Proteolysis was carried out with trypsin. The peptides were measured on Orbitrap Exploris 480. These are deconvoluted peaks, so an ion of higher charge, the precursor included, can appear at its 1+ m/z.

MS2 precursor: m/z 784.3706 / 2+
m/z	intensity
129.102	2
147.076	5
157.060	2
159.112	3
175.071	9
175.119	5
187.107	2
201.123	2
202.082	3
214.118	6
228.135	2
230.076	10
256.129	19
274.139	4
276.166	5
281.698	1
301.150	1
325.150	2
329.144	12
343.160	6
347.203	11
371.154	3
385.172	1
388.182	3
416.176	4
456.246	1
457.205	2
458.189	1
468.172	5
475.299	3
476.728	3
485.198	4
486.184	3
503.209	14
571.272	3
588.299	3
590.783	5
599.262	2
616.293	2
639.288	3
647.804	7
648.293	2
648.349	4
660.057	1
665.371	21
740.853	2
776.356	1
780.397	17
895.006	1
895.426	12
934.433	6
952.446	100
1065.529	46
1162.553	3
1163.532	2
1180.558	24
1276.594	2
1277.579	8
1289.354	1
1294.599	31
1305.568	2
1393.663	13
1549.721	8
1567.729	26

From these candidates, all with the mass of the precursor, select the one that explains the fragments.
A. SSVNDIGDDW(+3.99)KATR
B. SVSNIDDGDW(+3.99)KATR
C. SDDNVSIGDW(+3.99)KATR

SSVNDIGDDW(+3.99)KATR, labeled A. Match counts for b and y ions: 21 for A, 17 for B and 7 for C.

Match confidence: high, 90%
Fragment ions: 147.076 (a2) | 157.060 (b2-H2O) | 159.112 (SV-CO internal) | 175.071 (b2) | 175.119 (y1) | 187.107 (SV internal) | 202.082 (ND-CO internal) | 214.118 (VN internal) | 230.076 (ND internal) | 256.129 (b3-H2O) | 274.139 (b3) | 276.166 (y2) | 301.150 (SVN internal) | 329.144 (VND internal) | 343.160 (NDI internal) | 347.203 (y3) | 371.154 (b4-NH3) | 388.182 (b4) | 416.176 (SVND internal) | 475.299 (y4) | 476.728 (y8^2+) | 485.198 (b5-H2O) | 486.184 (b5-NH3) | 503.209 (b5) | 588.299 (a6) | 590.783 (y10^2+) | 599.262 (b6-NH3) | 616.293 (b6) | 639.288 (y11-NH3^2+) | 647.804 (y11^2+) | 648.349 (y5-NH3) | 665.371 (y5) | 740.853 (y13^2+) | 780.397 (y6) | 895.426 (y7) | 934.433 (y8-H2O) | 952.446 (y8) | 1065.529 (y9) | 1162.553 (y10-H2O) | 1163.532 (y10-NH3) | 1180.558 (y10) | 1276.594 (y11-H2O) | 1277.579 (y11-NH3) | 1294.599 (y11) | 1393.663 (y12) | 1567.729 (prec)